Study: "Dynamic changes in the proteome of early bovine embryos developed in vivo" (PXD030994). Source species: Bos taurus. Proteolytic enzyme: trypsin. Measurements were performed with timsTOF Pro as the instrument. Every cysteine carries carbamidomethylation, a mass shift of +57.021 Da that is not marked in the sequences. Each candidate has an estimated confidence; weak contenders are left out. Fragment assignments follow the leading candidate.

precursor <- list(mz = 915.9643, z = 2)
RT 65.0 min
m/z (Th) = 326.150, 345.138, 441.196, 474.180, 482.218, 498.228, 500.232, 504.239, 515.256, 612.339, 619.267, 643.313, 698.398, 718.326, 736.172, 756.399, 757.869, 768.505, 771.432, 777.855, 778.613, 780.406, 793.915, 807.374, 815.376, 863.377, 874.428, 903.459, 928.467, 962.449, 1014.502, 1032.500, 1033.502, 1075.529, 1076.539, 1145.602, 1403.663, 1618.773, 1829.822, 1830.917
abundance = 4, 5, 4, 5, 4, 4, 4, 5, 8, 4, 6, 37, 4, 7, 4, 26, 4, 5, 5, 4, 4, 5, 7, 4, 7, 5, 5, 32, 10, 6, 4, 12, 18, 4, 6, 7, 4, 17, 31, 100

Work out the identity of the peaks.
515.26 = y5+, 643.31 = y6+, 756.40 = y7+, 903.46 = y8+, 1032.50 = y9+, 1145.60 = y10+, 1403.66 = y12+, 1618.77 = y14+, 928.47 = b8+, 1075.53 = b9+, 793.92 = b14++, 498.23 = y5-NH3+, 1014.50 = y9-H2O+, 757.87 = y13-NH3++, 1830.92 = prec+, 345.14 = SQE internal, 474.18 = SQEE internal, 500.23 = QEEI internal

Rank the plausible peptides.
LVSQEEIEFIQRGGPE
Probability correct: 99%

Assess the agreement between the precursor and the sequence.
Referenced to the computed m/z of 915.9652, the error is -1.0 ppm.

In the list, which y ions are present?
y5, y6, y7, y8, y9, y10, y12 and y14.